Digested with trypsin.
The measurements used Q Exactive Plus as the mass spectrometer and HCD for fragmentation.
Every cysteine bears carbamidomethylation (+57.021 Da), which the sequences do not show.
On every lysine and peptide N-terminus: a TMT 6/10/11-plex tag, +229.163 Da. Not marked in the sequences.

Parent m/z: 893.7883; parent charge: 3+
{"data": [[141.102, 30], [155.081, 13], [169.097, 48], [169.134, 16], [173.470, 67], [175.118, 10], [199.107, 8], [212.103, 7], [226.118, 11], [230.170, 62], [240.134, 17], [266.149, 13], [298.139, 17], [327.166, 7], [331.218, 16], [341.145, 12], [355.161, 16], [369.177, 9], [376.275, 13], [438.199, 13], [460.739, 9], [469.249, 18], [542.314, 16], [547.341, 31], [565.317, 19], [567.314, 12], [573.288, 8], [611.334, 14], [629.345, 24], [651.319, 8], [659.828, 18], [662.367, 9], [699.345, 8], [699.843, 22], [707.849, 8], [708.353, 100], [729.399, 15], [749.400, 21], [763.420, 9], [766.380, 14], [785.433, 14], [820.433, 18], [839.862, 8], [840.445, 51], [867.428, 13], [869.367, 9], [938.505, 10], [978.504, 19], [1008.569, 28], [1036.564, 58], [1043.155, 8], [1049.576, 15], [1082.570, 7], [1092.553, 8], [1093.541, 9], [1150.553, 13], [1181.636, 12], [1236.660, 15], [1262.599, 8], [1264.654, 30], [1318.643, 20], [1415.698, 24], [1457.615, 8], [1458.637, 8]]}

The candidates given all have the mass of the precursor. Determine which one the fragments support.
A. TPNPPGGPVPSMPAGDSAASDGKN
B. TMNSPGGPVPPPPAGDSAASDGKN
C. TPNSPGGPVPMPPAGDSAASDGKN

Chosen: C (TPNSPGGPVPMPPAGDSAASDGKN). For the b and y ions, the match counts are 11 for A, 13 for B and 17 for C.

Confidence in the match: very high
What each peak is:
547.341	y3+
662.367	y4+
749.400	y5+
820.433	y6+
978.504	y8+
1093.541	y9+
1150.553	y10+
1318.643	y12+
659.828	y12++
1415.698	y13+
708.353	y13++
331.218	b1+
542.314	b3+
629.345	b4+
840.445	b7+
1036.564	b9+
1264.654	b11+
651.319	y12-NH3++
699.345	y13-H2O++
699.843	y13-NH3++
611.334	b4-H2O+
1008.569	a9+
1236.660	a11+
141.102	PA-CO internal
155.081	PG internal
169.097	PA internal
212.103	PN internal
226.118	PAG internal
266.149	PPA internal
341.145	PAGD internal
438.199	PPAGD internal
230.170	tag ion